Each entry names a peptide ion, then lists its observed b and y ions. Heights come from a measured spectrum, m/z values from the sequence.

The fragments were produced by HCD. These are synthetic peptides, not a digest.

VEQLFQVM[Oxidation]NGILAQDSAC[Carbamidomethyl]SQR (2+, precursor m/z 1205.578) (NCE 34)
175.12 40 y1
229.12 37 b2
357.18 100 b3
390.21 23 y3
470.26 16 b4
745.39 9 b6
1305.62 17 y12

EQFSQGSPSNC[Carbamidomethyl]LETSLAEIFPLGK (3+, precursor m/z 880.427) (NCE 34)
147.11 9 y1
204.13 32 y2
258.11 20 b2
317.22 8 y3
405.18 7 b3
414.27 100 y4
561.34 43 y5
674.42 14 y6
677.29 6 b6
764.32 15 b7
803.47 23 y7
874.50 38 y8
987.59 12 y9
1074.62 11 y10
1175.67 18 y11
1222.48 4 b11
1304.71 9 y12

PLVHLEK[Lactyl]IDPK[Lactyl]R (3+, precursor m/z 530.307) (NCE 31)
175.12 83 y1
211.14 18 b2
224.14 2 b4 2+
236.65 10 y3 2+
280.68 1 b5 2+
294.16 14 y4 2+
310.21 3 b3
345.20 22 b6 2+
375.24 8 y2
445.26 52 b7 2+
447.27 16 b4
472.29 100 y3
501.80 7 b8 2+
515.28 7 y7 2+
560.36 13 b5
571.82 5 y8 2+
587.31 33 y4
640.35 5 y9 2+
689.40 14 b6
689.89 3 y10 2+
700.40 37 y5
746.43 6 y11 2+
889.51 11 b7
900.51 17 y6
1029.56 5 y7
1117.63 1 b9
1142.64 4 y8
1279.70 1 y9

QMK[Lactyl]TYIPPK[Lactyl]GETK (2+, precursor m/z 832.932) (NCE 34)
147.11 8 y1
248.16 2 y2
434.22 3 y4
731.39 14 y6
828.45 100 y7
941.53 11 y8
1031.52 7 b8
1104.59 4 y9
1205.64 7 y10
1405.76 1 y11

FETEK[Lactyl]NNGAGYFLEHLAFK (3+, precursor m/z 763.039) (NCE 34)
147.11 86 y1
183.11 12 y3 2+
277.12 100 b2
294.18 50 y2
365.22 42 y3
378.17 21 b3
429.25 4 y7 2+
468.21 10 b7 2+
478.30 27 y4
496.72 9 b8 2+
502.78 12 y8 2+
584.31 10 y9 2+
612.82 9 y10 2+
615.36 57 y5
707.32 5 b5
733.88 5 y13 2+
744.40 40 y6
790.90 9 y14 2+
821.37 5 b6
857.49 58 y7
890.95 15 y15 2+
992.43 6 b8
997.47 6 b17 2+
1004.56 79 y8
1006.00 6 y17 2+
1120.49 9 b10
1167.62 19 y9
1224.64 65 y10
1295.68 16 y11
1352.70 24 y12
1466.74 11 y13
1580.79 13 y14

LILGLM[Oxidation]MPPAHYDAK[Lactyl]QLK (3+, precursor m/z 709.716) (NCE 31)
147.11 26 y1
227.18 94 b2
260.20 14 y2
340.26 4 b3
388.26 6 y3
397.28 10 b4
469.25 8 y7 2+
510.36 3 b5
537.78 7 y8 2+
573.30 4 y9 2+
588.37 2 y4
621.83 15 y10 2+
657.40 1 b6
659.41 13 y5
670.35 100 y11 2+
735.87 11 y12 2+
774.44 8 y6
809.39 18 y13 2+
865.93 5 y14 2+
870.45 1 b15 2+
885.49 1 b8
894.44 32 y15 2+
937.50 14 y7
950.99 16 y16 2+
1007.53 4 y17 2+
1074.56 9 y8
1145.59 4 y9
1190.64 1 b11
1242.65 23 y10
1339.70 42 y11
1468.73 1 b13
1470.74 5 y12
1617.78 1 y13

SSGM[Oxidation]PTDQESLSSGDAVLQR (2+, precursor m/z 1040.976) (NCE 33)
175.12 23 y1
232.09 48 b3
303.18 22 y2
379.13 47 b4
416.26 34 y3
515.33 9 y4
586.37 62 y5
692.26 6 b7
701.39 13 y6
758.42 29 y7
845.45 47 y8
851.92 29 y16 2+
932.48 100 y9
1036.39 5 b10
1045.56 41 y10
1132.60 92 y11
1261.64 60 y12
1389.70 45 y13
1504.72 33 y14
1605.77 11 y15
1702.82 60 y16

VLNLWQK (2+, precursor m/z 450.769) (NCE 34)
147.11 26 y1
213.16 41 b2
275.17 54 y2
327.20 17 b3
461.25 80 y3
574.33 38 y4
688.38 100 y5
801.46 54 y6

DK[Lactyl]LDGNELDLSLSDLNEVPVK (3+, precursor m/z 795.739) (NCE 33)
147.11 29 y1
246.18 6 y2
316.15 45 b2
343.20 2 y6 2+
343.23 100 y3
358.17 3 b6 2+
422.69 4 b7 2+
429.23 21 b3
442.30 16 y4
544.26 10 b4
571.34 4 y5
593.29 2 b10 2+
601.28 4 b5
685.39 12 y6
715.33 7 b6
798.47 9 y7
844.37 38 b7
913.50 16 y8
957.45 10 b8
1000.53 44 y9
1072.48 16 b9
1113.61 15 y10
1200.65 20 y11
1313.73 4 y12
1428.76 6 y13

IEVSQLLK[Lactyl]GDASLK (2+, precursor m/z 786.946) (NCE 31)
147.11 29 y1
243.13 100 b2
260.20 8 y2
342.20 25 b3
347.23 10 y3
395.72 1 y7 2+
418.27 9 y4
429.23 12 b4
533.29 3 y5
572.83 1 y10 2+
590.31 44 y6
670.38 13 b6
730.40 2 y13 2+
790.43 49 y7
903.51 23 y8
983.58 1 b8
1016.60 41 y9
1144.66 9 y10
1155.63 1 b10
1231.69 40 y11
1330.76 10 y12